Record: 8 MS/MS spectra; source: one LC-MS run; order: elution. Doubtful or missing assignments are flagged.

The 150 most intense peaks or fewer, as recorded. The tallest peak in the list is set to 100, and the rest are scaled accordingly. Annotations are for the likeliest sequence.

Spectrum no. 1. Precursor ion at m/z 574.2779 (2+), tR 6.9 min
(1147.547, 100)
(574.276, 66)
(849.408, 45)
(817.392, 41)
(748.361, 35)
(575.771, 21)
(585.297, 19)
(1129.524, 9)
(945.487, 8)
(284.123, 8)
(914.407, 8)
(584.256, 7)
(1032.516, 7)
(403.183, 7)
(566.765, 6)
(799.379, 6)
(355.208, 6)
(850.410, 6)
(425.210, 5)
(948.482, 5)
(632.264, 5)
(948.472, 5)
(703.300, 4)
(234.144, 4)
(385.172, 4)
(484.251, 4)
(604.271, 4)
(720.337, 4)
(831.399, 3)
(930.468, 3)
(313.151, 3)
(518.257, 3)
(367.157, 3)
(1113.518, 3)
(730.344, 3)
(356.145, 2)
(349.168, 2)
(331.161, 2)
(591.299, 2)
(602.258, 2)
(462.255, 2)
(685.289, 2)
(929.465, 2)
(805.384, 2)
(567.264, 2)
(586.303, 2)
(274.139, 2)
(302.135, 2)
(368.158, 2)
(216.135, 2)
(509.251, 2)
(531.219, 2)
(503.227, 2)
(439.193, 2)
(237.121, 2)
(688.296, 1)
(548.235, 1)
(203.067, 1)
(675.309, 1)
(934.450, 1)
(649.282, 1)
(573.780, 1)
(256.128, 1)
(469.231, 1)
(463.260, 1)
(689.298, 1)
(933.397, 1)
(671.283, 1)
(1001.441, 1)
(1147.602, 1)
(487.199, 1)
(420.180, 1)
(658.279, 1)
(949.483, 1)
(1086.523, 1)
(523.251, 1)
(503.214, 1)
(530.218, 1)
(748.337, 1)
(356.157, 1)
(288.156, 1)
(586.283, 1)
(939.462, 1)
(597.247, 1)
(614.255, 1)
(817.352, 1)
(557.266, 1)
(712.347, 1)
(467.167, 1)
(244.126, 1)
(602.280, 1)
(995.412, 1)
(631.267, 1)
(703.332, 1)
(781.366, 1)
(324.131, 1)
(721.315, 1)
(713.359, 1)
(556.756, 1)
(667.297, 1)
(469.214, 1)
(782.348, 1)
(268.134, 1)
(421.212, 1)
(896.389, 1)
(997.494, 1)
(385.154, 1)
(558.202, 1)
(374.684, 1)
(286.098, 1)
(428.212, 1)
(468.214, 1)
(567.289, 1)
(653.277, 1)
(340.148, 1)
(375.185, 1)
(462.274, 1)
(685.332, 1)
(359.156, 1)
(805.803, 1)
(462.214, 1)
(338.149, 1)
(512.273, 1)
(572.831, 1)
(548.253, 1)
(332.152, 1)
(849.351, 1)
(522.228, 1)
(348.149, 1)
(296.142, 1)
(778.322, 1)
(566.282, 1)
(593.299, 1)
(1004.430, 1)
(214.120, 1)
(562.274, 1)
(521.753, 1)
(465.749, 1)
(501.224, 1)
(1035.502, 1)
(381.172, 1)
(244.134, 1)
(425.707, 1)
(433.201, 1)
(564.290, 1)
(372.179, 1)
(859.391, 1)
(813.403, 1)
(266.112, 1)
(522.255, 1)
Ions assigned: 234.144: y2 +SK, 349.168: y3 +D, 462.255: y4 +L, 591.299: y5 +E, 720.337: y6 +E, 817.392: y7 +P, 945.487: y8 +K, 1032.516: y9 +S, 203.067: b2 +DS, 331.161: b3 +K, 428.212: b4 +P, 799.379: b7 +EEL, 914.407: b8 +D, 1001.441: b9 +S, 501.224: b9++, 216.135: y2-H2O, 313.151: b3-H2O, 781.366: b7-H2O, 782.348: b7-NH3, 896.389: b8-H2O, 574.276: prec++, 1147.547: prec, 356.145: int. PEE, 372.179: int. EEL, 469.231: int. PEEL, 487.199: int. EELD, 584.256: int. PEELD, 671.283: int. PEELDS, 463.260: y4 iso1
Proposed peptides:
  DSKPEELDSK [99%]
Modifications: none | Molecular formula: C47H78N12O21 | Backbone bonds with an ion: 9 of 9 | Order not fixed by the main ion series: none

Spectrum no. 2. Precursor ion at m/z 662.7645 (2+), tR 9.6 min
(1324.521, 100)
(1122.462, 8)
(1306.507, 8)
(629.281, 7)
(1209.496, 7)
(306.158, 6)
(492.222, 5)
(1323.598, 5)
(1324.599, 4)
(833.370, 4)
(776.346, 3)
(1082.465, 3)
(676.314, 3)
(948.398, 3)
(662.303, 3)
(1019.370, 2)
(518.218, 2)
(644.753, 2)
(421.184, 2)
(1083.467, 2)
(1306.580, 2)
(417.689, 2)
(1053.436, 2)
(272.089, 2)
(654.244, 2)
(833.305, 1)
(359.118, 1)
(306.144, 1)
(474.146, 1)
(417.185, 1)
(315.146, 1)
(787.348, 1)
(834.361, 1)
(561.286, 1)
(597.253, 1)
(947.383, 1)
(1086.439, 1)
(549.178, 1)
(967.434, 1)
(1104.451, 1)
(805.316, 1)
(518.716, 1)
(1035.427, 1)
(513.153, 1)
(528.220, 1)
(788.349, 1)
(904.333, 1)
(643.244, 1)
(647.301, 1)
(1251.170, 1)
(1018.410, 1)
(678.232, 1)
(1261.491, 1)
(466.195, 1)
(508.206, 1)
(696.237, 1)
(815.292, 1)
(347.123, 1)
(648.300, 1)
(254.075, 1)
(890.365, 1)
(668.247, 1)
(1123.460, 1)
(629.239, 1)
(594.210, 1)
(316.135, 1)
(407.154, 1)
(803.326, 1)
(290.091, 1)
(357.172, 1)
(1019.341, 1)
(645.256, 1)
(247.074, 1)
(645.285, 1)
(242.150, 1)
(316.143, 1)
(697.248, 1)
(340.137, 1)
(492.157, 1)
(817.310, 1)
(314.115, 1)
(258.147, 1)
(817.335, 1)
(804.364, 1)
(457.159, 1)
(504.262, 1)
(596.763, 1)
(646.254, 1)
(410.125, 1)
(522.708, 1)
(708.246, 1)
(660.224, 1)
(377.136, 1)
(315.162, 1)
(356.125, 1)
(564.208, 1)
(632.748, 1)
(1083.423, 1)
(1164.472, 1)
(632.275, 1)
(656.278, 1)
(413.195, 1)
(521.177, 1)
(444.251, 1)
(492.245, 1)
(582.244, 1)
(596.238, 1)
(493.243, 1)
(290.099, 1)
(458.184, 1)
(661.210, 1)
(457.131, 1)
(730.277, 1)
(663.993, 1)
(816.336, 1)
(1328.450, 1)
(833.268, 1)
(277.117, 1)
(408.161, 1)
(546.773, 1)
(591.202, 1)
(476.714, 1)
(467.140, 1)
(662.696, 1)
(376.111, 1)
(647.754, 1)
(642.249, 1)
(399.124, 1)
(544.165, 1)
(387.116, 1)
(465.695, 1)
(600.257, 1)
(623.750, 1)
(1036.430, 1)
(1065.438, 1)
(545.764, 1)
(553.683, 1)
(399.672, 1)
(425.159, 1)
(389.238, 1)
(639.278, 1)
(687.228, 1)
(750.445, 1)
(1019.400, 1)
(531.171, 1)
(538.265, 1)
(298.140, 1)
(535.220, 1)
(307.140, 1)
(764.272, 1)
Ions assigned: 306.158: y2 +MR, 421.184: y3 +D, 492.222: y4 +A, 629.281: y5 +H, 776.346: y6 +F, 833.370: y7 +G, 417.185: y7++, 948.398: y8 +D, 1035.427: y9 +S, 518.218: y9++, 1122.462: y10 +S, 1209.496: y11 +S, 290.099: b3 +DSS, 492.157: b5 +SD, 549.178: b6 +G, 833.305: b8 +FH, 904.333: b9 +A, 1019.370: b10 +D, 816.336: y7-NH3, 465.695: y8-H2O++, 1018.410: y9-NH3, 1104.451: y10-H2O, 596.238: y11-H2O++, 272.089: b3-H2O, 359.118: b4-H2O, 474.146: b5-H2O, 531.171: b6-H2O, 678.232: b7-H2O, 815.292: b8-H2O, 654.244: prec-NH3++, 1324.521: prec, 407.154: int. SDGF, 413.195: int. GFHA, 408.161: int. SDGF iso1, 518.716: y9++ iso1, 1036.430: y9 iso1, 1123.460: y10 iso1
Proposed peptides:
  DSSSDGFHADMR [99%]
Modifications: none | Molecular formula: C52H77N17O22S | Backbone bonds with an ion: 10 of 11 | Order not fixed by the main ion series: M11-R12
Another precursor seems to contribute: LQDYQNGDLEK (2+), giving 242.150: b2, 389.238: y3, 504.262: y4, 561.286: y5, 648.300: b5

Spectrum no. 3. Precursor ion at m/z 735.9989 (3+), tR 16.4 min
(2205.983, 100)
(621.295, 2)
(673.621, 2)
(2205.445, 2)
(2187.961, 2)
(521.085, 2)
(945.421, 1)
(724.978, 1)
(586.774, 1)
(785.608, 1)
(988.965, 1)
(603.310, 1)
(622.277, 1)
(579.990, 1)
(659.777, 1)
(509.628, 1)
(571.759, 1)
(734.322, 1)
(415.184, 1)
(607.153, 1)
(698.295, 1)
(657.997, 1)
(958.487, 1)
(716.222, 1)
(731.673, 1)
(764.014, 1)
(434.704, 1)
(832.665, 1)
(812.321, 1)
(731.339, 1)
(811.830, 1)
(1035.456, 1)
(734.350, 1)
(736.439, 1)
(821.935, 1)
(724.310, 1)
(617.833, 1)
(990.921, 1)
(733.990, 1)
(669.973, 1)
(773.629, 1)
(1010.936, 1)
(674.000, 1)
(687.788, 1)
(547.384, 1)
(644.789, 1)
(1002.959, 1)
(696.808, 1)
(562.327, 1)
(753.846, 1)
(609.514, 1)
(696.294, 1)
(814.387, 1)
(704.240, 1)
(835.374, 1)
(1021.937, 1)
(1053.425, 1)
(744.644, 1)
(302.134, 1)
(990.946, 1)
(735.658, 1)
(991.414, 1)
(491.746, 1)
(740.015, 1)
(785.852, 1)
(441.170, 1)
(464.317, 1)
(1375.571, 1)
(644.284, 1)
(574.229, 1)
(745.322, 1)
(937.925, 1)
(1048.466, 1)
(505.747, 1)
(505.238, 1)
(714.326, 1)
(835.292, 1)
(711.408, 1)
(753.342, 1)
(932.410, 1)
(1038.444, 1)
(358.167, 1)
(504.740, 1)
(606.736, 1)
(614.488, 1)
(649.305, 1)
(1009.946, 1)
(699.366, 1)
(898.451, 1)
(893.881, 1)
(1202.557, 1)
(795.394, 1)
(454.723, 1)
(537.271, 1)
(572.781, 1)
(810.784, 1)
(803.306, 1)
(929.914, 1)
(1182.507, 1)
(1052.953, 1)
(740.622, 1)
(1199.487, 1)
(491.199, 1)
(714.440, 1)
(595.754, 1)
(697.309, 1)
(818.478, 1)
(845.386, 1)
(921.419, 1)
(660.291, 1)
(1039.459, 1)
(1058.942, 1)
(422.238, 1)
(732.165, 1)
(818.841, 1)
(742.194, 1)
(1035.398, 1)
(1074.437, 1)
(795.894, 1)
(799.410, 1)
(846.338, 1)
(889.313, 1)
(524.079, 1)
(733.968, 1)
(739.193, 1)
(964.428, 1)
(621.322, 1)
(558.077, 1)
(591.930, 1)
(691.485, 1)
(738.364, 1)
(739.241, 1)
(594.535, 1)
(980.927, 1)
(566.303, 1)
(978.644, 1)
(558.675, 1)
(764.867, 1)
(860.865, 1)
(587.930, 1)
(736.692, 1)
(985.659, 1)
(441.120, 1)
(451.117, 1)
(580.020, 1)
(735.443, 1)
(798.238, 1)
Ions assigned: 603.310: y6, 734.350: y7 +M, 1035.456: y9 +DW, 696.808: y12++ +GHY, 811.830: y14++ +DD, 932.410: y16++ +LK, 660.291: y17+++ +D, 699.366: b6, 814.387: b7 +D, 504.740: b9++ +GH, 358.167: y4-NH3, 659.777: y11-NH3++, 1375.571: y12-NH3, 687.788: y12-H2O++, 745.322: y13-H2O++, 803.306: y14-NH3++, 980.927: y17-H2O++, 1038.444: y18-NH3++, 964.428: b16-H2O++, 1021.937: b18-NH3++, 2205.983: prec, 505.238: b9++ iso1, 697.309: y12++ iso1
Proposed peptides:
  LNDLKDDGHYDWMDLNGGK [60%]
  anything else [40%]

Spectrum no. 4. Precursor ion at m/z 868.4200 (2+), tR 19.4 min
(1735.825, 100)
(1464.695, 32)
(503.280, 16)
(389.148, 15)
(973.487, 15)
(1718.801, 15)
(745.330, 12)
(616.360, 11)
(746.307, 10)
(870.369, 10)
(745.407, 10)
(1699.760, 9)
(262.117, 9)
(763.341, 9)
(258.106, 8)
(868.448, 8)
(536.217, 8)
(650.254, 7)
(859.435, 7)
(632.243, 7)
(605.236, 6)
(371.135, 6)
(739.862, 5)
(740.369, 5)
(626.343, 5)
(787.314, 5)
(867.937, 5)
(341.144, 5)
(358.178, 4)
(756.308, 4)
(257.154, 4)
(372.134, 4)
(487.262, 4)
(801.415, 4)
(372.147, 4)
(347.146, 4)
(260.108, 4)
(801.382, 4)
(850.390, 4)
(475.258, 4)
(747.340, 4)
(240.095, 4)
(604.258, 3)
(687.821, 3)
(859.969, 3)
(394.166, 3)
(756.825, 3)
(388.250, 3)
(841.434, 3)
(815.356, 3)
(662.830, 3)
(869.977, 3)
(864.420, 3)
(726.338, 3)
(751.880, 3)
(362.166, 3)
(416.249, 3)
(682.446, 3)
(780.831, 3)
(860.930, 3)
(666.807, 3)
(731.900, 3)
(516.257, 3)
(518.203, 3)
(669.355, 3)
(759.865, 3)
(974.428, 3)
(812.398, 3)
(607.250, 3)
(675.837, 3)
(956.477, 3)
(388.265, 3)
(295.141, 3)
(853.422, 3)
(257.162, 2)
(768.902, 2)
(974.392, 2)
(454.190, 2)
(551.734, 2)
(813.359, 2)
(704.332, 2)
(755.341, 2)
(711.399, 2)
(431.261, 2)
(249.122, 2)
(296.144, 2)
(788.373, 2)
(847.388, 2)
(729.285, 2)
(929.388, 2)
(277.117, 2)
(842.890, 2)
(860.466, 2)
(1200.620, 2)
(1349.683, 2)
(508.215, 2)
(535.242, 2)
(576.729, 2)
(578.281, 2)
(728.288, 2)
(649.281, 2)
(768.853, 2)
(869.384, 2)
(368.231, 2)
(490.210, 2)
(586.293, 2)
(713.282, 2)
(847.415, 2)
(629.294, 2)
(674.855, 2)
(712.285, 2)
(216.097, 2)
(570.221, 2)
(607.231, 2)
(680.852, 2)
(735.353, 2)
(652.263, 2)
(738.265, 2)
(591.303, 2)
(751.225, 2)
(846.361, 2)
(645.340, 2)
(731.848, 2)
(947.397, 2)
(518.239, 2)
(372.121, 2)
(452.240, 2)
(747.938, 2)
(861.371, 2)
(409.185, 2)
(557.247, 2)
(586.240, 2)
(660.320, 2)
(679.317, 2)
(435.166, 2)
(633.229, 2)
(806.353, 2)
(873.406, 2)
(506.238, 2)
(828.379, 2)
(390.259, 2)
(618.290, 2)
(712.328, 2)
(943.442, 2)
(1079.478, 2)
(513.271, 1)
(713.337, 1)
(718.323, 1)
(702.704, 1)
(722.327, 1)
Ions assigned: 388.250: y3 +LQK, 503.280: y4 +D, 616.360: y5 +L, 745.407: y6 +E, 859.435: y7 +N, 973.487: y8 +N, 1200.620: y10 +NL, 739.862: y12++ +MF, 258.106: b2 +EQ, 389.148: b3 +M, 536.217: b4 +F, 650.254: b5 +N, 763.341: b6 +L, 257.162: y2-H2O, 841.434: y7-H2O, 956.477: y8-NH3, 240.095: b2-H2O, 371.135: b3-H2O, 372.121: b3-NH3, 518.203: b4-H2O, 632.243: b5-H2O, 633.229: b5-NH3, 745.330: b6-H2O, 746.307: b6-NH3, 974.392: b8-NH3, 1735.825: prec, 506.238: int. MFNL, 740.369: y12++ iso1
Proposed peptides:
  EQMFNLNNELDLQK [99%]
Modifications: none | Molecular formula: C74H118N20O26S | Backbone bonds with an ion: 10 of 13 | Order not fixed by the main ion series: E1-Q2, L12-K14

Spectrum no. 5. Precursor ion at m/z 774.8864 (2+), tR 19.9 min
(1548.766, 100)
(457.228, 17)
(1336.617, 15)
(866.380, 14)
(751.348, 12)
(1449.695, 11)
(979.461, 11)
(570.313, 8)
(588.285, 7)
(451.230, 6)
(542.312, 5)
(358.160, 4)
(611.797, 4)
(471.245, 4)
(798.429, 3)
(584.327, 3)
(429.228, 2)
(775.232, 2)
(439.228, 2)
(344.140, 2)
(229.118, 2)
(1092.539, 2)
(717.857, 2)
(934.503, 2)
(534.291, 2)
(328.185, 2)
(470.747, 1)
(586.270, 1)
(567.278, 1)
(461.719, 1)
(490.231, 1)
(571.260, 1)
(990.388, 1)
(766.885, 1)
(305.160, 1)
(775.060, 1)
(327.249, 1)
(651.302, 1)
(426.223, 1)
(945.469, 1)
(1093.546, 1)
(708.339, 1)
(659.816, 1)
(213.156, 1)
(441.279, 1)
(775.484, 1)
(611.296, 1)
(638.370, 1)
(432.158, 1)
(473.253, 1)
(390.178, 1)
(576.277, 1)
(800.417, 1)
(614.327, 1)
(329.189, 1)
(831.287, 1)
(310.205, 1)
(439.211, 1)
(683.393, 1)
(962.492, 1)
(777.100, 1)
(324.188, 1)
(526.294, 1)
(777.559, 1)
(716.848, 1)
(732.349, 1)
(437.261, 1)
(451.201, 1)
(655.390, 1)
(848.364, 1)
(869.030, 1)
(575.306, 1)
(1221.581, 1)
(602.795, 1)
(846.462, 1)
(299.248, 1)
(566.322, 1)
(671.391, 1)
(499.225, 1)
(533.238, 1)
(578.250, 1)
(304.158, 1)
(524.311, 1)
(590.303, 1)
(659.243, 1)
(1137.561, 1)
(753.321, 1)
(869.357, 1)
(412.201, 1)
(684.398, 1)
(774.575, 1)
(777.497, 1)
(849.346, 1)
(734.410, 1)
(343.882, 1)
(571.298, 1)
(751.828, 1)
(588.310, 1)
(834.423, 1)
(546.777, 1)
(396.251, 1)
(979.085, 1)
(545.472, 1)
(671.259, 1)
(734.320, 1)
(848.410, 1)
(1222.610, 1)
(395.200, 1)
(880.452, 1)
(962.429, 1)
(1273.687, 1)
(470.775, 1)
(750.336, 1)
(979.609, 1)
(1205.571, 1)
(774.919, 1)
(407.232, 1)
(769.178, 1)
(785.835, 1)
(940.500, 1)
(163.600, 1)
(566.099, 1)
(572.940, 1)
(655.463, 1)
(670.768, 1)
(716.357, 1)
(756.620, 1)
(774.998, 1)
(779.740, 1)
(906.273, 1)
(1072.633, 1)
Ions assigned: 304.158: y2 +ER, 451.230: y3 +F, 588.285: y4 +H, 751.348: y5 +Y, 866.380: y6 +D, 979.461: y7 +L, 490.231: y7++, 1092.539: y8 +L, 546.777: y8++, 1221.581: y9 +E, 611.296: y9++, 1336.617: y10 +D, 1449.695: y11 +L, 213.156: b2 +VL, 328.185: b3 +D, 457.228: b4 +E, 570.313: b5 +L, 683.393: b6 +L, 798.429: b7 +D, 571.260: y4-NH3, 734.320: y5-NH3, 848.364: y6-H2O, 849.346: y6-NH3, 962.429: y7-NH3, 602.795: y9-NH3++, 659.816: y10-H2O++, 716.357: y11-H2O++, 716.848: y11-NH3++, 439.211: b4-H2O, 542.312: a5, 1548.766: prec, 229.118: int. LD, 358.160: int. LDE, 471.245: int. LDEL, 684.398: b6 iso1, 1093.546: y8 iso1
Proposed peptides:
  VLDELLDYHFER [99%]
Modifications: none | Molecular formula: C71H105N17O22 | Backbone bonds with an ion: 10 of 11 | Order not fixed by the main ion series: E11-R12

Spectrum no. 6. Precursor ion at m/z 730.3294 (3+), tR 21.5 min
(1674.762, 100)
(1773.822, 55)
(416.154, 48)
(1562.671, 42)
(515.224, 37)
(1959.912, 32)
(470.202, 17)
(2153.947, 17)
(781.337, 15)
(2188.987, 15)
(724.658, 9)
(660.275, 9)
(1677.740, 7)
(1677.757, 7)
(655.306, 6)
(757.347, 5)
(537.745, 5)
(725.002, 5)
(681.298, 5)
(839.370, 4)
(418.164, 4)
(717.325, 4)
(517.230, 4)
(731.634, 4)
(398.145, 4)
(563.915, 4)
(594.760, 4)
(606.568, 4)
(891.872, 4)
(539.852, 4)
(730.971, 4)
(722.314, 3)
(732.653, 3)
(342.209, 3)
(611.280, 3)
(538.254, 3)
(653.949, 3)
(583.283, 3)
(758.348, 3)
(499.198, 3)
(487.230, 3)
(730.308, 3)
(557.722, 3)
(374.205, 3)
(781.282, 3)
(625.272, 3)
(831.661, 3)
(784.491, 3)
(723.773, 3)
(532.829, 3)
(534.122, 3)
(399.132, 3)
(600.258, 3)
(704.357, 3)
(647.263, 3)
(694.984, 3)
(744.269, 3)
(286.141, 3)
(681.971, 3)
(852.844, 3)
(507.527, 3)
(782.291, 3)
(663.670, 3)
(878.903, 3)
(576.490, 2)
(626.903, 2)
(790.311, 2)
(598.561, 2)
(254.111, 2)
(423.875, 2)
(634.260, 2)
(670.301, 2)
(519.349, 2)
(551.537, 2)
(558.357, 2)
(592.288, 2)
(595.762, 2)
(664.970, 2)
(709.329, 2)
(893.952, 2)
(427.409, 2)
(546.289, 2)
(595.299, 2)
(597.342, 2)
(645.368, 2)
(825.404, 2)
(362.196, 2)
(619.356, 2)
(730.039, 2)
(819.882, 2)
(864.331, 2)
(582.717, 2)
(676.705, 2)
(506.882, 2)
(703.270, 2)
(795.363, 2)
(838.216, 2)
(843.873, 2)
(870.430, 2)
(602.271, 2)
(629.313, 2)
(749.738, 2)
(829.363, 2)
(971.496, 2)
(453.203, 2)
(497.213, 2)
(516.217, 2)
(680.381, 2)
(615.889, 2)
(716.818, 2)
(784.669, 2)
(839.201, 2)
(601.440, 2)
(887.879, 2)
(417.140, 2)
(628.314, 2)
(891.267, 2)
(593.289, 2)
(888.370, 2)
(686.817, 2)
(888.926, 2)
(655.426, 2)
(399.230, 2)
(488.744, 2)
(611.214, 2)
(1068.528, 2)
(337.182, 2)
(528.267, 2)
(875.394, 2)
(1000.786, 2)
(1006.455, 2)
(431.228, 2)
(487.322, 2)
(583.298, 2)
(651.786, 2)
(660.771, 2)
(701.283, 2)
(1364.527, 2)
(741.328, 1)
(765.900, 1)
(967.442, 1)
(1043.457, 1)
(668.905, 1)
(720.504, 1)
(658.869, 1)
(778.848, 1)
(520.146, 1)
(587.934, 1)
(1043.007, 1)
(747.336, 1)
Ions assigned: 594.760: y10++, 660.275: y11++ +M, 716.818: y12++ +I, 781.337: y13++ +E, 1674.762: y14 +I, 1773.822: y15 +V, 1959.912: y16 +W, 416.154: b3 +DNW, 515.224: b4 +V, 628.314: b5 +I, 757.347: b6 +E, 870.430: b7 +I, 829.363: y14-NH3++, 878.903: y15-NH3++, 398.145: b3-H2O, 399.132: b3-NH3, 497.213: b4-H2O, 611.280: b5-NH3, 487.230: a4, 724.658: prec-NH3+++, 660.771: y11++ iso1, 758.348: b6 iso1
Proposed peptides:
  DNWVIEIMDQRGDEDPEK [90%]
Modifications: none | Molecular formula: C92H141N25O35S | Backbone bonds with an ion: 7 of 17 | Order not fixed by the main ion series: D1-N2, D9-K18

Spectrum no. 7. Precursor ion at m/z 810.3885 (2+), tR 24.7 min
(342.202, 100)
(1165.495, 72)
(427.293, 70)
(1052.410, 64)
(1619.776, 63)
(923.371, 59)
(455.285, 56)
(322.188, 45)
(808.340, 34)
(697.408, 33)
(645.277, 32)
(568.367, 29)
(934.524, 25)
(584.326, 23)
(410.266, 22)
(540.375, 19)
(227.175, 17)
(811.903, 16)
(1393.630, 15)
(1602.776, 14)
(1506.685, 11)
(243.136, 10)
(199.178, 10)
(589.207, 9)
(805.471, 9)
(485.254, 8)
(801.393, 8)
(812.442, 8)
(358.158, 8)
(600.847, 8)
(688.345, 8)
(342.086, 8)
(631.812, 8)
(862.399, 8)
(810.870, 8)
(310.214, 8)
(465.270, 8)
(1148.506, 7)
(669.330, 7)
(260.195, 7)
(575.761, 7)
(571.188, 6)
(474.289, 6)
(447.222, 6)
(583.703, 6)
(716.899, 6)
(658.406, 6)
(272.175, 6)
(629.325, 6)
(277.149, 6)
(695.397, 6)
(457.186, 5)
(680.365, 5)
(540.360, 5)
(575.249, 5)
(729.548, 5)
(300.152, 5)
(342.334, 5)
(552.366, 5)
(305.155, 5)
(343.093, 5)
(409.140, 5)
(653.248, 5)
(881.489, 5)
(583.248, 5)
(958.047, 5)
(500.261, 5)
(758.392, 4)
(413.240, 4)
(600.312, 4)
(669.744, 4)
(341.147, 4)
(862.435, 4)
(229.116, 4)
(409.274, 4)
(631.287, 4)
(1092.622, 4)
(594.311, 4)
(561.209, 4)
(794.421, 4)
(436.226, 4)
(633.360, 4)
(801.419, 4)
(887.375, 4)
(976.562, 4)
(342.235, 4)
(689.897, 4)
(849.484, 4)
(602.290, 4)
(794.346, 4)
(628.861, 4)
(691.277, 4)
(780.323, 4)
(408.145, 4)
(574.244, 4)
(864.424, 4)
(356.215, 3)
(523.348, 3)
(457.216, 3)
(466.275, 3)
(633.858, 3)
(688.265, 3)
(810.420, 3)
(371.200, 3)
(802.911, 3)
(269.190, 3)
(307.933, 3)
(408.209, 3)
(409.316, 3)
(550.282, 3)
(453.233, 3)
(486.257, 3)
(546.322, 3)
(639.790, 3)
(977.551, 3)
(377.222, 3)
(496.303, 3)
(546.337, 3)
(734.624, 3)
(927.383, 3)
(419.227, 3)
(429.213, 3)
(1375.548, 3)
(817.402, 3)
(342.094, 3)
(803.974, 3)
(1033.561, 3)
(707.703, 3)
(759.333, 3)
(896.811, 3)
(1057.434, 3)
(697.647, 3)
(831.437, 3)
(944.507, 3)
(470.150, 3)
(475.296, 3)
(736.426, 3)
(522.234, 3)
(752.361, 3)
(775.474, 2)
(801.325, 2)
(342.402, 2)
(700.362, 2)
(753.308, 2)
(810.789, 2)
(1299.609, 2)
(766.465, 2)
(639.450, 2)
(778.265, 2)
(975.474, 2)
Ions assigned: 322.188: y2 +FR, 485.254: y3 +Y, 645.277: y4 +C(cam), 808.340: y5 +Y, 923.371: y6 +D, 1052.410: y7 +E, 1165.495: y8 +L, 583.248: y8++, 639.790: y9++ +I, 1506.685: y11 +LD, 227.175: b2 +LL, 342.202: b3 +D, 455.285: b4 +I, 568.367: b5 +L, 697.408: b6 +E, 812.442: b7 +D, 305.155: y2-NH3, 574.244: y8-H2O++, 631.287: y9-NH3++, 794.421: b7-H2O, 199.178: a2, 427.293: a4, 540.375: a5, 801.393: prec-H2O++, 1619.776: prec, 229.116: int. LD, 356.215: int. ILE, 358.158: int. LED, 486.257: y3 iso1
Proposed peptides:
  LLDILEDYC(cam)YFR [99%]
Modifications: carbamidomethylation on C9 | Molecular formula: C75H110N16O22S | Backbone bonds with an ion: 10 of 11 | Order not fixed by the main ion series: F11-R12

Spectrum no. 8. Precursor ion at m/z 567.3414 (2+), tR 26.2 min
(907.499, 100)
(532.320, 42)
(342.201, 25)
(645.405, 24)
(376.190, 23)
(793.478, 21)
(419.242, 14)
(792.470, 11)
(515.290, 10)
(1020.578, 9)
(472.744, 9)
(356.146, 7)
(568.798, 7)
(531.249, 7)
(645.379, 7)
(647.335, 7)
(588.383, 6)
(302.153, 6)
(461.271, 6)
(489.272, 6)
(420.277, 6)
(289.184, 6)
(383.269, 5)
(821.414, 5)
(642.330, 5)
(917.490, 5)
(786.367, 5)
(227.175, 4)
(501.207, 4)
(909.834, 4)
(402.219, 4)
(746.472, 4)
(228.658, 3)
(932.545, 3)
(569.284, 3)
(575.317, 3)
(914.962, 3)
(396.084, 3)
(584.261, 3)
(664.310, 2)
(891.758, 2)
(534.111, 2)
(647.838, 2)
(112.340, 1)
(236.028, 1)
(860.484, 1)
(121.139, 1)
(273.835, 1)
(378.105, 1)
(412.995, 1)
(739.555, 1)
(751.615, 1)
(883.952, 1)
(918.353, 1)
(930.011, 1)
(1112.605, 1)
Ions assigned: 419.242: y3 +PFR, 532.320: y4 +I, 645.405: y5 +I, 792.470: y6 +F, 907.499: y7 +D, 1020.578: y8 +I, 227.175: b2 +LI, 342.201: b3 +D, 489.272: b4 +F, 402.219: y3-NH3, 515.290: y4-NH3, 461.271: a4
Proposed peptides:
  LIDFIIPFR [99%]
Modifications: none | Molecular formula: C57H88N12O12 | Backbone bonds with an ion: 6 of 8 | Order not fixed by the main ion series: P7-R9

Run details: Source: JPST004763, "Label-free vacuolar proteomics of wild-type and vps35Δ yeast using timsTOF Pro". Species sampled: Saccharomyces cerevisiae. Vacuoles were isolated from wild-type and vps35 deletion Saccharomyces cerevisiae grown to stationary phase and analysed by label-free proteomics. The aim was to identify retromer cargoes that accumulate in vacuoles when the retromer subunit Vps35 is missing. The sample: strain: BY4741; material: isolated vacuoles; genotype: vps35 deletion; time: stationary phase. Protease for the digest: trypsin. MS/MS acquired on timsTOF Pro.